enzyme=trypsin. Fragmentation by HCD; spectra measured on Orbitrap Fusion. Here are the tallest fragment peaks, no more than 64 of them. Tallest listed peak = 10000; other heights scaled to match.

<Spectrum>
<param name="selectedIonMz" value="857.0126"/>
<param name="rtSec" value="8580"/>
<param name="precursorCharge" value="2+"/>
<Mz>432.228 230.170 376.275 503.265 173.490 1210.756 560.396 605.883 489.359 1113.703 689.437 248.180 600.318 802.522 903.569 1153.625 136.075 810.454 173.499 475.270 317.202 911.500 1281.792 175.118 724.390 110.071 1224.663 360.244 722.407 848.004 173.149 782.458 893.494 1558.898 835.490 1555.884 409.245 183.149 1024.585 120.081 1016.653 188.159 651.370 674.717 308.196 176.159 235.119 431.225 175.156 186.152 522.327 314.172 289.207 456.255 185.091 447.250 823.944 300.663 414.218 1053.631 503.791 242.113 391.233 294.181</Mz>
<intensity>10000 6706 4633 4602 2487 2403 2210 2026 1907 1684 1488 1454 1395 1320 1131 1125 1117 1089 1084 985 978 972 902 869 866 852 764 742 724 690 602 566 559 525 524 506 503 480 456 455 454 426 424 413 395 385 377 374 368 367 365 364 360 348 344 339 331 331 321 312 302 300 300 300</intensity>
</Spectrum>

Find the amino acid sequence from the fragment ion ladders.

The precursor's neutral mass is 1712.011 Da, given m/z 857.0126 and charge 2+.

Start at 19.018 (water plus a proton) and follow the y series from the C-terminus:
y1 376.275: +357.257 = K(+229.16)
y2 489.359: +113.084 = L/I
y3 560.396: +71.037 = A
y4 689.437: +129.041 = E
y5 802.522: +113.085 = L/I
y6 903.569: +101.047 = T
y7 1016.653: +113.084 = L/I
y8 1113.703: +97.050 = P
y9 1210.756: +97.053 = P
y10 1281.792: +71.036 = A
Final y -> MH+: 431.23 = a gap (could be A + M, or D + S, after taking off the terminal +229.16, in either order)

From the N-terminus, the b series, with one proton (1.007) as its origin:
b1 317.202: +316.195 = S with the terminal +229.16
b2 432.228: +115.026 = D
b3 503.265: +71.037 = A
b4 600.318: +97.053 = P
b6 810.454: +210.136 = a gap (could be L/I + P, in either order)
b7 911.500: +101.046 = T
b8 1024.585: +113.085 = L/I
b9 1153.625: +129.040 = E
b10 1224.663: +71.038 = A
How far from the last b ion to MH+ minus water? 470.34 = a gap (could be K(+229.16) + L/I, in either order)

Matched peptide: (+229.16)-SDAPPLTLEAIK(+229.16). Calculated mass: 1712.013 Da. These steps cannot tell L from I.

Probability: 99%
Matched peaks:
230.170	cleaved tag
289.207	a1
308.196	internal PPL
314.172	internal LEA
317.202	b1
376.275	y1
409.245	internal PPLT
414.218	b2-H2O
432.228	b2
475.270	a3
489.359	y2
503.265	b3
522.327	internal PPLTL
560.396	y3
600.318	b4
605.883	y9 2+
651.370	internal PPLTLE
689.437	y4
782.458	a6
802.522	y5
810.454	b6
848.004	p-H2O 2+
893.494	b7-H2O
903.569	y6
911.500	b7
1016.653	y7
1024.585	b8
1113.703	y8
1153.625	b9
1210.756	y9
1224.663	b10
1281.792	y10